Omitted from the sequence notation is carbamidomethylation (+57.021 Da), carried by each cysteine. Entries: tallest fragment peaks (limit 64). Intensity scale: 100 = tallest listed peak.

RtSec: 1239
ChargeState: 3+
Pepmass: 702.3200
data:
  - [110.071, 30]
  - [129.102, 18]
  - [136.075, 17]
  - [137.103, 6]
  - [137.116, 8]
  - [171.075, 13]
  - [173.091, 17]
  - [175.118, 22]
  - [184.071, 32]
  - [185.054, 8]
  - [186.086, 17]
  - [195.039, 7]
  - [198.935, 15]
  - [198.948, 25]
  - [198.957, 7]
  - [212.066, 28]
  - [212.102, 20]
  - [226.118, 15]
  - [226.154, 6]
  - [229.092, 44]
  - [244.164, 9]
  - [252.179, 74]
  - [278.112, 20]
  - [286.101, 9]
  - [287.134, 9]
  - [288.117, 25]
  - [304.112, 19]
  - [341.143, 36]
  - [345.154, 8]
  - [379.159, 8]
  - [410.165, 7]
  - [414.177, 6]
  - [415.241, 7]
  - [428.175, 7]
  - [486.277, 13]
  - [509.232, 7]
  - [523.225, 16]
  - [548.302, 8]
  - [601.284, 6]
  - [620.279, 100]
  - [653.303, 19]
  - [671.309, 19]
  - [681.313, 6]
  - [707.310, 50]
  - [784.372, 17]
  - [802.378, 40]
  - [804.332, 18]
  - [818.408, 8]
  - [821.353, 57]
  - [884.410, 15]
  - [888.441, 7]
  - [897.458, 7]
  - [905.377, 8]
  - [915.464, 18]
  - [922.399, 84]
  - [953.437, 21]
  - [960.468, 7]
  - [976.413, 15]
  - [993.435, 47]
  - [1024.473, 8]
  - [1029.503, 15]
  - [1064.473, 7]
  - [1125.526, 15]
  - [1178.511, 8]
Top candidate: NNPNESVTANAATNSPSCTR (90%)
Modifications: only the fixed ones | Precursor error: +6.7 ppm | Cleavages seen: 10 of 19 | Protein's organism: Homo sapiens | Measured neutral mass: 2103.938 Da
Annotated peaks: 173.091 = internal TA, 175.118 = y1+, 186.086 = internal AN, 212.066 = b2-NH3+, 212.102 = internal NP, 229.092 = b2+, 287.134 = internal TAN, 341.143 = internal PNE, 345.154 = y6-H2O++, 428.175 = internal PNES, 523.225 = y4+, 620.279 = y5+, 707.310 = y6+, 804.332 = y7-NH3+, 821.353 = y7+, 905.377 = y8-NH3+, 922.399 = y8+, 976.413 = y9-NH3+, 993.435 = y9+, 1064.473 = y10+, 1178.511 = y11+

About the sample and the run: The biological source of the sample is Homo sapiens. Recorded for this sample: strain: HEK293; material: cells; extract: total proteome; method: SILAC labelling; fraction: 13. Peptides were produced with trypsin as the protease. MS2 fragmentation method: HCD.